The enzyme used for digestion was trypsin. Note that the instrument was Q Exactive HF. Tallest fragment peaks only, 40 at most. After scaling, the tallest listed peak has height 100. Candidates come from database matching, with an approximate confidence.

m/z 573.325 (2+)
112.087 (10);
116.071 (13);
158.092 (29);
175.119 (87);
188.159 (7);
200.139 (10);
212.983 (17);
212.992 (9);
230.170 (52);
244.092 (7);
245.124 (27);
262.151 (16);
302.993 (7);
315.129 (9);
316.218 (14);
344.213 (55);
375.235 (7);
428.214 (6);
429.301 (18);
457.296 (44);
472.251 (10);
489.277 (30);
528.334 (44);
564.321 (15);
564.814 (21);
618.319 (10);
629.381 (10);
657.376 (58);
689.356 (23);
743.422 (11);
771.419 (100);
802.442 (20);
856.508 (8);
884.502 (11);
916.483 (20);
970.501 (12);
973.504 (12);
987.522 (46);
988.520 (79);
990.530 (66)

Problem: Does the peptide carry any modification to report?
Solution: Yes. On the peptide: a TMT 6/10/11-plex tag on the N-terminus.

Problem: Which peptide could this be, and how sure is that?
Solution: [TMT6plex]-NLAENISR (0.99)

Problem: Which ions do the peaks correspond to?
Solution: 112.087 -> imm. R-NH3 | 158.092 -> y1-NH3 | 175.119 -> y1 | 230.170 -> intact tag | 244.092 -> int(EN) | 245.124 -> y2-NH3 | 262.151 -> y2 | 315.129 -> int(AEN) | 316.218 -> a1 | 344.213 -> b1 | 375.235 -> y3 | 428.214 -> int(LAEN) | 429.301 -> a2 | 457.296 -> b2 | 472.251 -> y4-NH3 | 489.277 -> y4 | 528.334 -> b3 | 564.321 -> p-H2O²⁺ | 564.814 -> p-NH3²⁺ | 618.319 -> y5 | 629.381 -> a4 | 657.376 -> b4 | 689.356 -> y6 | 743.422 -> a5 | 771.419 -> b5 | 802.442 -> y7 | 856.508 -> a6 | 884.502 -> b6